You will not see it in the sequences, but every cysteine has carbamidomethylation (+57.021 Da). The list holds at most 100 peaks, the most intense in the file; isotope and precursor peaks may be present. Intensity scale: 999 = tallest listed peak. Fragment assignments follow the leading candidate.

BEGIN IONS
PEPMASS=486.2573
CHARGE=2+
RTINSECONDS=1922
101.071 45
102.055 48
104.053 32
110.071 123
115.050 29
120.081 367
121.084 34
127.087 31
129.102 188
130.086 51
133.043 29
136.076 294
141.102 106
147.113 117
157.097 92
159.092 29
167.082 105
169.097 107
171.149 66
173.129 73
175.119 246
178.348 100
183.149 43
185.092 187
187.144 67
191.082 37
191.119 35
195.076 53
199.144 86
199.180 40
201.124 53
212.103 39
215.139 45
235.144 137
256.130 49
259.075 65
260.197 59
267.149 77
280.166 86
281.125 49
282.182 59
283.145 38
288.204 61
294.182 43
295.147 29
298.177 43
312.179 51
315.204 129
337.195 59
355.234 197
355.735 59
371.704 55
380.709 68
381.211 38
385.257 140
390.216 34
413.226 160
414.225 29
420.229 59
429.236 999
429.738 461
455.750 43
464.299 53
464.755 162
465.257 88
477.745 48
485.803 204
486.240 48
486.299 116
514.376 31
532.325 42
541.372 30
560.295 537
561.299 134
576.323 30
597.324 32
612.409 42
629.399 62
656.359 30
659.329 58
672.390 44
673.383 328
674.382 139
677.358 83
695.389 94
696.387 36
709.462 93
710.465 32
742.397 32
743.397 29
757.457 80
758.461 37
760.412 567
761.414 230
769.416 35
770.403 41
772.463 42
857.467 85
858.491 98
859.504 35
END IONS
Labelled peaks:
| m/z | ion |
|---|---|
| 159.092 | immonium W |
| 175.119 | y1 |
| 195.076 | b2-NH3 |
| 212.103 | b2 |
| 282.182 | int PLA |
| 371.704 | y6-H2O++ |
| 380.709 | y6++ |
| 381.211 | y6++ M+1 |
| 390.216 | y3 |
| 420.229 | y7-H2O++ |
| 429.236 | y7++ |
| 429.738 | y7++ M+1 |
| 477.745 | parent-NH3++ |
| 742.397 | y6-H2O |
| 743.397 | y6-H2O M+1 |
| 760.412 | y6 |
| 761.414 | y6 M+1 |
| 857.467 | y7 |
Top candidate: NPLAWNTR
Confidence in the match: 75%
Alternatives: something else - 25%
Observed mass: 970.500 Da

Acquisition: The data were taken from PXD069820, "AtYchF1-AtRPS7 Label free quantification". Taxonomy: Arabidopsis thaliana. Recorded for this sample: material: whole seedlings; time: 11 days old. Protein digestion was performed with trypsin. Instrument: Orbitrap Fusion Lumos (fragmentation by HCD).